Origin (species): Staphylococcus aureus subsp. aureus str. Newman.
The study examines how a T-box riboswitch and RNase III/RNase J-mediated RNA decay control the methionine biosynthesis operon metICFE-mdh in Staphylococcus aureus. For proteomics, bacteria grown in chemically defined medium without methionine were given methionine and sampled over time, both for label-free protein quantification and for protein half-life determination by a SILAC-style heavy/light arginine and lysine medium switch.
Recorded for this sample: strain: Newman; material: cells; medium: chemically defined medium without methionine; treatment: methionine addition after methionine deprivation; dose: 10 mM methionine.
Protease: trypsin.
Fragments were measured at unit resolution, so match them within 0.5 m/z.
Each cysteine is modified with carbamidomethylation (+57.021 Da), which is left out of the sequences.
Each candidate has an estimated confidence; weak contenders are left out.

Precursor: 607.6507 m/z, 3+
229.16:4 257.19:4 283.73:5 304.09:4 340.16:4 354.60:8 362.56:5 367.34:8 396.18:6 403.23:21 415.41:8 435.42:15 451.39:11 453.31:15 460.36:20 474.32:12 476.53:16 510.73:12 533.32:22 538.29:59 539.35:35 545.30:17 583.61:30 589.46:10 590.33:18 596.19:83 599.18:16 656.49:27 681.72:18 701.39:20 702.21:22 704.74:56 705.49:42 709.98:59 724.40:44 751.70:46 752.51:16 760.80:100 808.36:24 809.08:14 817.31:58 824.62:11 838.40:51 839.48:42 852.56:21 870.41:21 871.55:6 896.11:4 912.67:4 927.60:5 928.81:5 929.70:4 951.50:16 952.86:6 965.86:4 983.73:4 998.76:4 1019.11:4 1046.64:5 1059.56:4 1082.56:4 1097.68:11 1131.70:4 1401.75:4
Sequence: GMLTGPVTILNWSFER
Reliability: 0.99
Elemental formula: C83H129N21O23S | Mass error: +0.6 ppm | Share of listed intensity explained: 48% | Cleavages seen: 11 of 15 | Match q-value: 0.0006 | Protein: 5-methyltetrahydropteroyltriglutamate--homocysteine methyltransferase (metE, A6QE38) | Residues: 539-554 | Protein's organism: Staphylococcus aureus | Order not shown by the fragments: G1-M2, P6-V7, T8-I9, E15-R16
Labelled peaks:
mz,ion
304.09,y2
403.23,b4
451.39,y3
460.36,b5
476.53,y7^2
538.29,y4
583.61,y9^2
656.49,b7
681.72,y11^2
709.98,y12^2
724.40,y5
760.80,y13^2
817.31,y14^2
838.40,y6
852.56,b9-H2O
870.41,b9
871.55,b9 iso1
951.50,y7
983.73,b10
1046.64,y8-H2O
1097.68,b11
1401.75,y12-NH3